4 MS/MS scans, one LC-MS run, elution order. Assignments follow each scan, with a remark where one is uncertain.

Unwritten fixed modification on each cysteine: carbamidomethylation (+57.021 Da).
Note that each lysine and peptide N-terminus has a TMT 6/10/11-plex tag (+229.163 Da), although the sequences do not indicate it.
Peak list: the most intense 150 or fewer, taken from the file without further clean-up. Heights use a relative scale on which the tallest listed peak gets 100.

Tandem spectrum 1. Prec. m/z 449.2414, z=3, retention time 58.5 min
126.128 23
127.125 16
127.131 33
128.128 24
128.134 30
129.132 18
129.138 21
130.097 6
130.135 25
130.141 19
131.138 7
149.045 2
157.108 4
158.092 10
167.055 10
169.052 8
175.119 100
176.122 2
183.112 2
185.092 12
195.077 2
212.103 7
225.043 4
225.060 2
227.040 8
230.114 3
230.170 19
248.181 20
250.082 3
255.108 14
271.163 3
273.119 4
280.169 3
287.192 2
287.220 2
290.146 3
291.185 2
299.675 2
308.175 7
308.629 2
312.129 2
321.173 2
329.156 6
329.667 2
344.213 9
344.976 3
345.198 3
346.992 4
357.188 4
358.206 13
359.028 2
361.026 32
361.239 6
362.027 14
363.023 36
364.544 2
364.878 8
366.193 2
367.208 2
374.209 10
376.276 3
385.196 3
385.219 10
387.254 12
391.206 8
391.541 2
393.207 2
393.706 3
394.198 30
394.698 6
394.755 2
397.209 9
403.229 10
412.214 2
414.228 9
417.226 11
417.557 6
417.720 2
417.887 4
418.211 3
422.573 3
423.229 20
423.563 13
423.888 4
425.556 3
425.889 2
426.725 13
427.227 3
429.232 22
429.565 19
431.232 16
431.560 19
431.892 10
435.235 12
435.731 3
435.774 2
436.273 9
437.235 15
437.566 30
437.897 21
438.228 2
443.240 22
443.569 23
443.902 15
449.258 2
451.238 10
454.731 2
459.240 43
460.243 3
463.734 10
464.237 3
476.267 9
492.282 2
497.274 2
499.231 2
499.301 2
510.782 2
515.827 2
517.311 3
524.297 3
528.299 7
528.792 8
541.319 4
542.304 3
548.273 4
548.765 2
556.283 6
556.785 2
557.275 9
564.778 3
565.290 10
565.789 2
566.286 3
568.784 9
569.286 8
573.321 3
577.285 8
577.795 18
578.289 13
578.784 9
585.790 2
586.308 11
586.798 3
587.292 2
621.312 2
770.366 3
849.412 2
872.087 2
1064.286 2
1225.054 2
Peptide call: GGDRGDRLDR 0.95
Error: -2.8 ppm
Backbone bonds with an ion: 8 of 9
Source protein: Eukaryotic translation initiation factor 4 gamma 1 (EIF4G1, Q04637)
Species: Homo sapiens
Precursor neutral mass: 1344.702 Da
Stretches of unproven order: G5-D6
Peak labels: 175.12 (y1), 290.15 (y2), 403.23 (y3), 280.17 (y4++), 366.19 (y6++), 287.19 (b1), 344.21 (b2), 459.24 (b3), 308.18 (b4++), 394.20 (b6++), 528.79 (b8++), 586.31 (b9++), 157.11 (y1-H2O), 158.09 (y1-NH3), 273.12 (y2-NH3), 385.22 (y3-H2O), 541.32 (y4-H2O), 542.30 (y4-NH3), 271.16 (y4-H2O++), 357.19 (y6-H2O++), 435.24 (y7-H2O++), 435.73 (y7-NH3++), 770.37 (b6-NH3), 385.20 (b6-H2O++), 463.73 (b7-NH3++), 577.80 (b9-NH3++), 443.24 (parent-H2O+++), 443.57 (parent-NH3+++), 329.16 (int. GDR), 230.17 (whole tag), 126.13 (reporter), 127.13 (reporter), 127.13 (reporter), 128.13 (reporter), 128.13 (reporter), 129.13 (reporter), 129.14 (reporter), 130.14 (reporter), 130.14 (reporter), 131.14 (reporter), 176.12 (y1 isotope), 394.70 (b6++ isotope), 443.90 (parent-NH3+++ isotope), 460.24 (b3 isotope), 464.24 (b7-NH3++ isotope)

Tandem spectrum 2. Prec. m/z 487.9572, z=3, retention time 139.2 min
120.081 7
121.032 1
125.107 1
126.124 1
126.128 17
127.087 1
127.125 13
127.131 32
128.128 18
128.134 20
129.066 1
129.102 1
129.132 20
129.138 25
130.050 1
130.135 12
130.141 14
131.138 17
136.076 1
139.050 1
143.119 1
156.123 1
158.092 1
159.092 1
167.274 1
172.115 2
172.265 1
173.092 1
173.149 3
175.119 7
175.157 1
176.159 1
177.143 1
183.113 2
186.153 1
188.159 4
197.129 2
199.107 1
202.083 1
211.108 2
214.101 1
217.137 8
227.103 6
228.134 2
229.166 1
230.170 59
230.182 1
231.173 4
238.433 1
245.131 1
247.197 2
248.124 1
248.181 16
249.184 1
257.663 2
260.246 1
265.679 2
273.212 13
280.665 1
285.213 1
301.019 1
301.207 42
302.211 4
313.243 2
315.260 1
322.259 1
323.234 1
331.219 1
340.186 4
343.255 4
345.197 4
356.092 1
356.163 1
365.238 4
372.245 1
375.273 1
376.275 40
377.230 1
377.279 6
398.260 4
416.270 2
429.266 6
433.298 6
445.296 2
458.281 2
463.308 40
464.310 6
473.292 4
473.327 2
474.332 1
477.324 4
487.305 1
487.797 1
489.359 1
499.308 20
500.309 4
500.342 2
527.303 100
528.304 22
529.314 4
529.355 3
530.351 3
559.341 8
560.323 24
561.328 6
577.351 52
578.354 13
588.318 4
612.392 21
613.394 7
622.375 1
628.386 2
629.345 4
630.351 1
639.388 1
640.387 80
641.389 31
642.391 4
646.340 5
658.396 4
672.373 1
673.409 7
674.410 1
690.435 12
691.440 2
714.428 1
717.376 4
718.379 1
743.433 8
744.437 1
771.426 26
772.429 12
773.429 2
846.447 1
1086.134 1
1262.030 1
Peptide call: unidentified
Precursor neutral mass: 1460.850 Da

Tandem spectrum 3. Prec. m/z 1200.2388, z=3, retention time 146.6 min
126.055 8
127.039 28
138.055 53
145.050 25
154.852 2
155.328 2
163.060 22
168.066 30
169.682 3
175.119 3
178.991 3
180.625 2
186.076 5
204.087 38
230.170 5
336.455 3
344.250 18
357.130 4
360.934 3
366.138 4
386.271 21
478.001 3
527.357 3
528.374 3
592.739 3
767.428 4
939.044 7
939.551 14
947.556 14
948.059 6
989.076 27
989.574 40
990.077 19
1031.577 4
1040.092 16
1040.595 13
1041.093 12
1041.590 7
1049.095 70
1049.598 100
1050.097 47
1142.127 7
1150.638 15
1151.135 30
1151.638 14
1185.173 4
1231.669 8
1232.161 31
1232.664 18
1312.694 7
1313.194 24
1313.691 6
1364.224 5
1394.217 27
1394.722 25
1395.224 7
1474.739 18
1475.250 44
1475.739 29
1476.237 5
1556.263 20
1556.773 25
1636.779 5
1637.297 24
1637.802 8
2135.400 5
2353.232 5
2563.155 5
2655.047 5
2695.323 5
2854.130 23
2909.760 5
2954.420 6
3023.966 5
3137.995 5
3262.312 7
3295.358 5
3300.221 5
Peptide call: none found
Precursor neutral mass: 3597.695 Da

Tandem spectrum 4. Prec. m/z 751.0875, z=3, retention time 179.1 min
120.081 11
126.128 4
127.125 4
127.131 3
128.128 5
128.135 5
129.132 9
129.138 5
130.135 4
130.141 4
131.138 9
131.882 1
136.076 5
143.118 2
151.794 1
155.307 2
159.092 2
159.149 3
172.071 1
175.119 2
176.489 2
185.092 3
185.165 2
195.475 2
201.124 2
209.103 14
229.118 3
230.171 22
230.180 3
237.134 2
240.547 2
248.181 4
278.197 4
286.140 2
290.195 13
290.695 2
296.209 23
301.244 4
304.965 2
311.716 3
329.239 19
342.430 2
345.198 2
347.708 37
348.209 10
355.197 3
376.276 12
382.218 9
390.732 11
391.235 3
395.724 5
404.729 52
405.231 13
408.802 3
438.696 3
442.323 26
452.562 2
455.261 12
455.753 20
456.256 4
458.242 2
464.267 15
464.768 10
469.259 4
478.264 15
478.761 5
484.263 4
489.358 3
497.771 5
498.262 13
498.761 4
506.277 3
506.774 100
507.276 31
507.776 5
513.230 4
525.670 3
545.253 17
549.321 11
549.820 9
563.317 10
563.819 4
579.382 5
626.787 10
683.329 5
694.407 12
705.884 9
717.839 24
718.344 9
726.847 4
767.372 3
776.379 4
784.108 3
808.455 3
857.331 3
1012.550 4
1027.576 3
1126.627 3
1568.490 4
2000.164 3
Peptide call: unidentified
Precursor neutral mass: 2250.241 Da

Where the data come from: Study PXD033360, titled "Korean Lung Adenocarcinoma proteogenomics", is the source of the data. organism=Homo sapiens. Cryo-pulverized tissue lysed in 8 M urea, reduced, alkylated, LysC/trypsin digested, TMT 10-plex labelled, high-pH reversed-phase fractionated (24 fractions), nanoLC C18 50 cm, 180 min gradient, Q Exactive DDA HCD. The sample: material: lung tissue; clinical group: never-smoker lung adenocarcinoma without EGFR or ALK alteration; extract: tryptic peptides, high-pH reversed-phase fraction, global proteome; fraction: 8. The protease used was trypsin. For these measurements the instrument was Q Exactive and fragmentation was done by HCD.